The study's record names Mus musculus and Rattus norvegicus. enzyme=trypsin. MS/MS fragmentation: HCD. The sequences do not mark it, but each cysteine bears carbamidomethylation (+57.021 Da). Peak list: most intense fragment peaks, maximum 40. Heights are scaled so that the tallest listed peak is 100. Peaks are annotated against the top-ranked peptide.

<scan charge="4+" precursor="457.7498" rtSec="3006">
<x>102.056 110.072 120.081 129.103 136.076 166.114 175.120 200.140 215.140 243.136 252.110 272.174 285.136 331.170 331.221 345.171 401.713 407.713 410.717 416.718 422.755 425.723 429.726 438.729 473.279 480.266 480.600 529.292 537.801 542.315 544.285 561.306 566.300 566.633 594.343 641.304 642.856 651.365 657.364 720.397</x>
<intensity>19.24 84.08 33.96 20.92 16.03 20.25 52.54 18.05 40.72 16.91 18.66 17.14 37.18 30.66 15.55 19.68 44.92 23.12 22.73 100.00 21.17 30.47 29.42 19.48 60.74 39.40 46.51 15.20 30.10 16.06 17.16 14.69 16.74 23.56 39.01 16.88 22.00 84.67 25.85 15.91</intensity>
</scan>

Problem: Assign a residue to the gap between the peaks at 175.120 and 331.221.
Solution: gap=156.101; residue=arginine (R); residue mass=156.101

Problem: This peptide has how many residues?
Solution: A total of 15 residues.

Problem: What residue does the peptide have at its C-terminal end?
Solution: Arginine, i.e. R.

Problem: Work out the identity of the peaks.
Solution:
- 651.365: y11^2
- 110.072: imm(H)
- 473.279: y8^2
- 175.120: y1
- 480.600: y12^3+i
- 215.140: a2
- 480.266: y12^3
- 594.343: y10^2
- 285.136: internal-FH
- 120.081: imm(F)
- 537.801: y9^2
- 642.856: y11-NH3^2
- 422.755: y7^2
- 166.114: y2^2
- 102.056: imm(E)
- 252.110: internal-HN
- 544.285: y4-NH3
- 243.136: b2
- 641.304: b5
- 331.221: y2
- 529.292: y13^3

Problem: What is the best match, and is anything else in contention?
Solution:
1. LEFHNIETGIITERR - confident

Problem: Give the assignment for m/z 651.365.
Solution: Assignment for m/z 651.365: y11^2, i.e. the last 11 residues (NIETGIITERR), charge 2+.

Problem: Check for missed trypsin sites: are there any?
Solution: Number missed: 1, directly after R14.

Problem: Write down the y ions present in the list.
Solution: y1, y2, y7, y8, y9, y10, y11, y12 and y13.

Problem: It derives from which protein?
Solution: Neurexin-1 (Nrxn1, Q9CS84, Mus musculus), residues 849 to 863 (other genes whose proteins hold it: 2).